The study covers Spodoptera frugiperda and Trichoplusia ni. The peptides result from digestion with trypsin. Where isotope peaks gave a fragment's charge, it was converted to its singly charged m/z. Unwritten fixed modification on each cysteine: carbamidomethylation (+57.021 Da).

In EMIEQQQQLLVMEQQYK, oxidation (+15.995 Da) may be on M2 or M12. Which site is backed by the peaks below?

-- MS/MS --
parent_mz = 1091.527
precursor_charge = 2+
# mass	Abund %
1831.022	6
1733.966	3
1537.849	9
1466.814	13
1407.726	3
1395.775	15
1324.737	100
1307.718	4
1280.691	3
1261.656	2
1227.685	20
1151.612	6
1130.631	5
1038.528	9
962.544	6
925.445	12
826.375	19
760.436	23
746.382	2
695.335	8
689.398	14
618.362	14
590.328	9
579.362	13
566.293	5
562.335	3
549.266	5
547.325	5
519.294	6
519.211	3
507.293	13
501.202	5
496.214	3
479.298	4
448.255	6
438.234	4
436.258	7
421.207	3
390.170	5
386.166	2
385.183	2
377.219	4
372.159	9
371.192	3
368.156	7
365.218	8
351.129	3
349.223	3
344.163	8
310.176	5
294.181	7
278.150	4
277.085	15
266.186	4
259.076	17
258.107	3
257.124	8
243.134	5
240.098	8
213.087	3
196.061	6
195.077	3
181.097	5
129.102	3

On the basis of b2 at 277.085, y6 at 826.375 and y7 at 925.445, the site that fits is M2, not M12. The site is M2, and the peptide is written EM(+15.99)IEQQQQLLVMEQQYK.

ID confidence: firm, 99%
Assigned peaks: 826.375: y6; 259.076: b2-H2O; 277.085: b2; 925.445: y7; 372.159: b3-H2O; 1038.528: y8; 695.335: y5; 368.156: int(EQQ-H2O); 1151.612: y9; 310.176: y2; 566.293: y4; 549.266: y4-NH3; 390.170: b3; 501.202: b4-H2O; 438.234: y3; 421.207: y3-NH3; 1407.726: y11; 129.102: y1-H2O; 519.211: b4; 371.192: int(IEQ); 213.087: b2-CH4SO; 386.166: int(EQQ); 385.183: int(QQQ); 1261.656: y10-H2O